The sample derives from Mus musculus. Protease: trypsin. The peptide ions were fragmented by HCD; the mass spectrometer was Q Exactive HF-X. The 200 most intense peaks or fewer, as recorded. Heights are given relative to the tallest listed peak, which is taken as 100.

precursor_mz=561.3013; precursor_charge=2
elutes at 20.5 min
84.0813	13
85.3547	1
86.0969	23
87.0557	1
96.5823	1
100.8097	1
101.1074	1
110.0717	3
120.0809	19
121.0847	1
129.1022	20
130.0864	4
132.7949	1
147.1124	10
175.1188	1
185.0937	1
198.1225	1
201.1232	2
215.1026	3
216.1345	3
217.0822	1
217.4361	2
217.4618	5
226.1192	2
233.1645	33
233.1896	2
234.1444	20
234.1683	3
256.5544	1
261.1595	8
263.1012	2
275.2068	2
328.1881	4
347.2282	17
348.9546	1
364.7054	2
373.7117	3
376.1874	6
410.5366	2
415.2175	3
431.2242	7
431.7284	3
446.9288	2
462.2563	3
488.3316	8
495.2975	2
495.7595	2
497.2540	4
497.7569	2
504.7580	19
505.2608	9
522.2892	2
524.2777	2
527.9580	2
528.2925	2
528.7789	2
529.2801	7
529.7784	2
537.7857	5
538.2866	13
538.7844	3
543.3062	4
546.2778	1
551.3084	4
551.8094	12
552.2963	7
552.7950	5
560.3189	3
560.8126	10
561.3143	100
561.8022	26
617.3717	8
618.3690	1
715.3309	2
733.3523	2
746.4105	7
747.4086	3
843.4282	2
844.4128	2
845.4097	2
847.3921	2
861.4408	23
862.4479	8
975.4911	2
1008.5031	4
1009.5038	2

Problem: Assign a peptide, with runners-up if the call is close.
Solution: LFDEEGRKK
Confidence: 0.99

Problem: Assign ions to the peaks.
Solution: immonium K-NH3 84.0813, immonium L/I 86.0969, immonium K 101.1074, immonium F 120.0809, immonium F M+1 121.0847, y1-H2O 129.1022, y1-NH3 130.0864, y1 147.1124, a2 233.1645, a2 M+1 234.1683, b2 261.1595, int(FD) 263.1012, y2 275.2068, y6-H2O^2 364.7054, y6^2 373.7117, b3 376.1874, y7^2 431.2242, y7^2 M+1 431.7284, y4 488.3316, y8^2 504.7580, y8^2 M+1 505.2608, parent-H2O^2 552.2963, parent-H2O^2 M+1 552.7950, y5 617.3717, y6 746.4105, y6 M+1 747.4086, y7-H2O 843.4282, y7-NH3 844.4128, y7-NH3 M+1 845.4097, b7 847.3921, y7 861.4408, y7 M+1 862.4479, b8 975.4911, y8 1008.5031, y8 M+1 1009.5038

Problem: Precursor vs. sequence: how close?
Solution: From the calculated m/z, 561.3011, an error of +0.3 ppm follows.

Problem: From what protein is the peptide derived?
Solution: Ubinuclein-2 (Ubn2, Q80WC1), residues 455 to 463.

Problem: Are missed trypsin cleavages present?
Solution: It contains 2, located after R7 and K8.

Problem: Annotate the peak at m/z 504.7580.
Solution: The ion at m/z 504.7580 is y8^2, corresponding to the last 8 residues (FDEEGRKK), charge 2+.